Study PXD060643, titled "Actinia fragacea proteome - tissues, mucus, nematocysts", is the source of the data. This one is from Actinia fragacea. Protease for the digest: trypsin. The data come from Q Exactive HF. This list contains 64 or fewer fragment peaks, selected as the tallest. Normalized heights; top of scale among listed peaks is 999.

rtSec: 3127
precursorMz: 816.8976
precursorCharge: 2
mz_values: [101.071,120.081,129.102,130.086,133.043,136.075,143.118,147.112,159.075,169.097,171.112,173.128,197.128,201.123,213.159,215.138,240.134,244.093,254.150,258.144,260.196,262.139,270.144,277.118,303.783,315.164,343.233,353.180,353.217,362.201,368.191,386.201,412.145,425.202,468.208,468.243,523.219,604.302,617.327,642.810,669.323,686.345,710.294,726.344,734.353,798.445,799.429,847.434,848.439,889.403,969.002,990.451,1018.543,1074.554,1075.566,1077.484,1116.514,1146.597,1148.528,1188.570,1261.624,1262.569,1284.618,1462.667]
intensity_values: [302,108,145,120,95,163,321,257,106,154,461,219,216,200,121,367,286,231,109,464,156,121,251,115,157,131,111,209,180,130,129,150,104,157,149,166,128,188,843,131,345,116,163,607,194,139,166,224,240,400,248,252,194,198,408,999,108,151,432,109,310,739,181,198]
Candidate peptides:
1. VASLNASTYGPFYDK: 99%
Molecular formula: C75H109N17O24; Precursor mass error: -1.5 ppm; Share of listed intensity explained: 50%; Cleavages seen: 12 of 14; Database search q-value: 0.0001; Protein: T-complex protein 11-like protein 1 (LOC116304231, A0A6P8IUB7); Position in protein: 459-473; Residues whose order the peaks leave open: V1-A2, P11-F12
Marked peaks: 147.112 is y1 | 262.139 is y2 | 425.202 is y3 | 669.323 is y5 | 726.344 is y6 | 889.403 is y7 | 990.451 is y8 | 1077.484 is y9 | 1148.528 is y10 | 1262.569 is y11 | 171.112 is b2 | 258.144 is b3 | 129.102 is y1-H2O | 130.086 is y1-NH3 | 240.134 is b3-H2O | 353.217 is b4-H2O | 468.243 is b5-NH3 | 143.118 is a2 | 159.075 is int AS | 173.128 is int SL-CO | 201.123 is int SL | 315.164 is int SLN | 386.201 is int ASLN | 523.219 is int PFYD | 120.081 is immonium F | 136.075 is immonium Y